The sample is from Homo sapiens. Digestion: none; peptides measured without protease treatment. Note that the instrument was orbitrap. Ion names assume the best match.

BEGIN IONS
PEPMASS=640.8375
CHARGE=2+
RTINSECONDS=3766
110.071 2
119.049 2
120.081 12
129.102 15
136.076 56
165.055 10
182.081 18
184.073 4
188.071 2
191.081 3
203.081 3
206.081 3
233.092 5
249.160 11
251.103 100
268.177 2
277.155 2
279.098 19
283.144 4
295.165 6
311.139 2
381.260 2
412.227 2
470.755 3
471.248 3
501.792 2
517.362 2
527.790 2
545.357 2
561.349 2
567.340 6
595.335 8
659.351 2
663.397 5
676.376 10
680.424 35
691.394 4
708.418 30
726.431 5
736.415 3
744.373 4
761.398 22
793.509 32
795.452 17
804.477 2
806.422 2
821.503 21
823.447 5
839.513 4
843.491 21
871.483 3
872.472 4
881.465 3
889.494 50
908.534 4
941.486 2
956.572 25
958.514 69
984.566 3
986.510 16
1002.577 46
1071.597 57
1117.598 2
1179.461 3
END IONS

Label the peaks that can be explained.
| m/z | ion |
|---|---|
| 120.081 | imm F |
| 136.076 | imm Y |
| 182.081 | y1+ |
| 251.103 | a2+ |
| 277.155 | y2-H2O+ |
| 279.098 | b2+ |
| 283.144 | int(FY-CO) |
| 295.165 | y2+ |
| 311.139 | int(FY) |
| 412.227 | b6++ |
| 501.792 | y7++ |
| 545.357 | int(LKRF) |
| 561.349 | int(YLKR) |
| 595.335 | int(KRFY) |
| 659.351 | b5-NH3+ |
| 676.376 | b5+ |
| 744.373 | y5-NH3+ |
| 761.398 | y5+ |
| 795.452 | a6+ |
| 806.422 | b6-NH3+ |
| 823.447 | b6+ |
| 872.472 | y6-NH3+ |
| 889.494 | y6+ |
| 958.514 | a7+ |
| 986.510 | b7+ |
| 1002.577 | y7+ |

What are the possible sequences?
{"DYLKRFYLY": "99%"}

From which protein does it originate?
Matrilysin (MMP7, P09237), residues 37 to 45.

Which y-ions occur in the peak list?
y1, y2, y5, y6 and y7.

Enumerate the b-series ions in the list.
b2, b5, b6 and b7.